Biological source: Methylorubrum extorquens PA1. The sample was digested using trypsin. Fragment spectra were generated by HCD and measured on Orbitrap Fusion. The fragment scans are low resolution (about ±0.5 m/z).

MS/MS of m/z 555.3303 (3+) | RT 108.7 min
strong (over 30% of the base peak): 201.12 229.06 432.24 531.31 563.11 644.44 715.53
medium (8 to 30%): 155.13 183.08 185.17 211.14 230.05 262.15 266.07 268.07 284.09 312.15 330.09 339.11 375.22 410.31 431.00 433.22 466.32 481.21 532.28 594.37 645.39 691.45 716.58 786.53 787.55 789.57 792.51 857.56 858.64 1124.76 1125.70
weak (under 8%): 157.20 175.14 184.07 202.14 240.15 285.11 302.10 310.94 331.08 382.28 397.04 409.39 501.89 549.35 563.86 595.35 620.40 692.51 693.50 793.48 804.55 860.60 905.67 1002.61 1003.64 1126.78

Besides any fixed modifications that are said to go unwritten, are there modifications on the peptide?
No, none to report.

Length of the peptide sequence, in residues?
17 residues long.

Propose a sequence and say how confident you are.
DLTPIPGIAAAIVGLSR
Conf.: confident, 99%
Competing matches: -

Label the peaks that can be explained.
y1-H2O = 157.20, y1 = 175.14, a2 = 201.12, b2-H2O = 211.14, b2 = 229.06, y2 = 262.15, a3 = 302.10, b3-H2O = 312.15, b3 = 330.09, y3 = 375.22, b9-H2O(2+) = 431.00, y4 = 432.24, y4 13C = 433.22, b10-H2O(2+) = 466.32, b11-H2O(2+) = 501.89, y5 = 531.31, y5 13C = 532.28, prec-H2O(3+) = 549.35, y12(2+) = 563.11, y6 = 644.44, y7 = 715.53, y7 13C = 716.58, y8 = 786.53, y8 13C = 787.55, y9 = 857.56, y9 13C = 858.64, b11-H2O = 1002.61, y12 = 1124.76

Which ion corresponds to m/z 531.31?
Assignment for m/z 531.31: y5, i.e. the last 5 residues (VGLSR), charge 1+.

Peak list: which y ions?
y1, y2, y3, y4, y5, y6, y7, y8, y9 and y12.

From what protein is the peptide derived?
S9 family peptidase (KEC54_01255, A0AAX3WIF9), residues 100 to 116; the same sequence is also encoded elsewhere (other genes: 3).

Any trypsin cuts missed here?
Zero missed sites.